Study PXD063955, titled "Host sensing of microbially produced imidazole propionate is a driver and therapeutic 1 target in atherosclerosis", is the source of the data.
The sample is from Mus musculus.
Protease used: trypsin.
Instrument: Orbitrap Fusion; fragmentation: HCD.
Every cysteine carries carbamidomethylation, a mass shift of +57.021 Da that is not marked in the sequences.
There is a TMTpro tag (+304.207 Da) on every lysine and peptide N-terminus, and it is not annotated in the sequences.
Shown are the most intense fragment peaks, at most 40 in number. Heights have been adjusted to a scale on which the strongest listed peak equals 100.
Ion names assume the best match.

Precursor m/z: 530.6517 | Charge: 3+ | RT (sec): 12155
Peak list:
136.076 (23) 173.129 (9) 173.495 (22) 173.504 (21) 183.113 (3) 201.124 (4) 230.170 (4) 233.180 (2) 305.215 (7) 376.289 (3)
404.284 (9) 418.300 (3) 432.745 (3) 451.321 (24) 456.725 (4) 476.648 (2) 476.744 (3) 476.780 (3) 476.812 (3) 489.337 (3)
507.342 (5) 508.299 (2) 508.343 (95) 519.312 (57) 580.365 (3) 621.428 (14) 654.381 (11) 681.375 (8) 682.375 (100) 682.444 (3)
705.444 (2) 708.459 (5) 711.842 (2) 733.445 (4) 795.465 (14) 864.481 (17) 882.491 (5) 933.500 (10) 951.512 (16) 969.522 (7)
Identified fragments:
451.321 → y1 +K
508.343 → y2 +G
621.428 → y3 +L
708.459 → y4 +S
404.284 → b1 +V
519.312 → b2 +D
682.375 → b3 +Y
795.465 → b4 +L
882.491 → b5 +S
969.522 → b6 +S
864.481 → b5-H2O
951.512 → b6-H2O
376.289 → a1
654.381 → a3
173.129 → int LS-CO
183.113 → int LS-H2O
201.124 → int LS
136.076 → immonium Y
305.215 → tag ion
ID: VDYLSSLGK, confident
PTMs: only the fixed ones
Chemical formula: C60[13C]14H122N12[15N]4O21
Intensity explained: 79%
Backbone bonds with an ion: 8 of 8
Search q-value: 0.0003
Protein match: Flotillin-2 (Flot2, Q60634)
Position in protein: 161-169
Order not shown by the fragments: none